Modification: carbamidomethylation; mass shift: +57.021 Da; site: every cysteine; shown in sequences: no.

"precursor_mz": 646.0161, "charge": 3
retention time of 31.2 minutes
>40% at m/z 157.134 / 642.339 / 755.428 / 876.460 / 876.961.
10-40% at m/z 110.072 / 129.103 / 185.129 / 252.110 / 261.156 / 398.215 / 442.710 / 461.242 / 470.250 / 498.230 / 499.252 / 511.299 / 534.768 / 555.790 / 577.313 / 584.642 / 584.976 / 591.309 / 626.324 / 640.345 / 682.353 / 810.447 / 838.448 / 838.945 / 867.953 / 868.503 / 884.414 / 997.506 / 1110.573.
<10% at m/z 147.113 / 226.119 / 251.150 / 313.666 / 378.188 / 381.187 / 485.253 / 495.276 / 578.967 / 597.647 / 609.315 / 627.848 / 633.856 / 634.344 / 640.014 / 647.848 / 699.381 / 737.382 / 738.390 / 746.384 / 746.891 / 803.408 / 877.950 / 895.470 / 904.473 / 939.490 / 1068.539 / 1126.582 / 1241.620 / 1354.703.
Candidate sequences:
#1 AIPREDKEEILMLHNK (0.99)
Chemical formula: C84H142N24O26S; Backbone bonds with an ion: 11 of 15; Protein: Cysteine-rich secretory protein LCCL domain-containing 2 (CRISPLD2, Q9H0B8); Residues: 50-65; Species: Homo sapiens; Measured neutral mass: 1935.026 Da
Fragment matches: immonium H at 110.07; y1-H2O+ at 129.10; y1+ at 147.11; a2+ at 157.13; b2+ at 185.13; int(LH) at 251.15; int(HN) at 252.11; y2+ at 261.16; y3-NH3+ at 381.19; y3+ at 398.22; b8-H2O++ at 461.24; b8++ at 470.25; int(LMLH) at 495.28; int(PRED) at 498.23; y4+ at 511.30; b9++ at 534.77; y14+++ at 584.64; y14+++ M+1 at 584.98; b10++ at 591.31; int(PREDK) at 626.32; y10++ at 627.85; precursor-H2O+++ at 640.01; precursor-NH3+++ at 640.35; y5+ at 642.34; b11++ at 647.85; b6+ at 682.35; y6-NH3+ at 738.39; y6+ at 755.43; b7+ at 810.45; b14++ at 838.45; b14++ M+1 at 838.95; y14-NH3++ at 867.95; y7+ at 868.50; y14++ at 876.46; y14++ M+1 at 876.96; b15++ at 895.47; b8+ at 939.49; b9+ at 1068.54; y9+ at 1126.58

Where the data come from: The specimen is from Homo sapiens. Protein digestion was performed with trypsin. Fragmentation type: HCD.